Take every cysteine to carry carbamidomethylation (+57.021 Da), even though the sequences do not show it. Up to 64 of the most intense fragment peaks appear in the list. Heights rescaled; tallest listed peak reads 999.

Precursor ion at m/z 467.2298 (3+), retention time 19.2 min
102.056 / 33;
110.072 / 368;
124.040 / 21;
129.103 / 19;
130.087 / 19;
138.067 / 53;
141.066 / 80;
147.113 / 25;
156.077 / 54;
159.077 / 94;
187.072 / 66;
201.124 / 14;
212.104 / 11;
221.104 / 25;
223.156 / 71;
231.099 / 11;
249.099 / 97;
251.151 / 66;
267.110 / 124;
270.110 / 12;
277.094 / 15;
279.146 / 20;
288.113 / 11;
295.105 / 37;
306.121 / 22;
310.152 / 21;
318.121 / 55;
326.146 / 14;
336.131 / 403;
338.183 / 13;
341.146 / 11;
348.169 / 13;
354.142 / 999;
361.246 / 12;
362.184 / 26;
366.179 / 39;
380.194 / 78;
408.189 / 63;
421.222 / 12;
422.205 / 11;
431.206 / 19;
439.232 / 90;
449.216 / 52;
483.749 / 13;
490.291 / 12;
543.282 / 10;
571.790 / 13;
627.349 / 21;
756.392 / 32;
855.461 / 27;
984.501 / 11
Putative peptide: GEAGTEVEHETLK - very high
Formula: C58H94N16O24 | Share of listed intensity explained: 24% | Neutral mass: 1398.668 Da | Peptide ends: one end was not made by the enzyme | Order not fixed by the main ion series: G1-E2, T11-L12
Identified fragments:
102.056 / 33 (imm E);
110.072 / 368 (imm H);
124.040 / 21 (unassigned);
129.103 / 19 (y(1)-H2O);
130.087 / 19 (y(1)-NH3);
138.067 / 53 (unassigned);
141.066 / 80 (unassigned);
147.113 / 25 (y(1));
156.077 / 54 (unassigned);
159.077 / 94 (a(2));
187.072 / 66 (b(2));
201.124 / 14 (unassigned);
212.104 / 11 (unassigned);
221.104 / 25 (unassigned);
223.156 / 71 (unassigned);
231.099 / 11 (unassigned);
249.099 / 97 (unassigned);
251.151 / 66 (unassigned);
267.110 / 124 (unassigned);
270.110 / 12 (unassigned);
277.094 / 15 (unassigned);
279.146 / 20 (unassigned);
288.113 / 11 (unassigned);
295.105 / 37 (unassigned);
306.121 / 22 (unassigned);
310.152 / 21 (unassigned);
318.121 / 55 (unassigned);
326.146 / 14 (unassigned);
336.131 / 403 (unassigned);
338.183 / 13 (unassigned);
341.146 / 11 (unassigned);
348.169 / 13 (int VEH-H2O);
354.142 / 999 (unassigned);
361.246 / 12 (y(3));
362.184 / 26 (unassigned);
366.179 / 39 (int VEH);
380.194 / 78 (unassigned);
408.189 / 63 (unassigned);
421.222 / 12 (unassigned);
422.205 / 11 (unassigned);
431.206 / 19 (unassigned);
439.232 / 90 (unassigned);
449.216 / 52 (unassigned);
483.749 / 13 (y(8)-H2O++);
490.291 / 12 (y(4));
543.282 / 10 (y(9)++);
571.790 / 13 (y(10)++);
627.349 / 21 (y(5));
756.392 / 32 (y(6));
855.461 / 27 (y(7));
984.501 / 11 (y(8))

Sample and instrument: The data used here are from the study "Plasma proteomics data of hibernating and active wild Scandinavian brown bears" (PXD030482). Species sampled: Ursus arctos arctos. The sample: material: blood plasma (EDTA); extract: 50K MWCO filter permeate. Proteolysis: trypsin. Peptides were fragmented with HCD and the spectra were recorded on Q Exactive HF.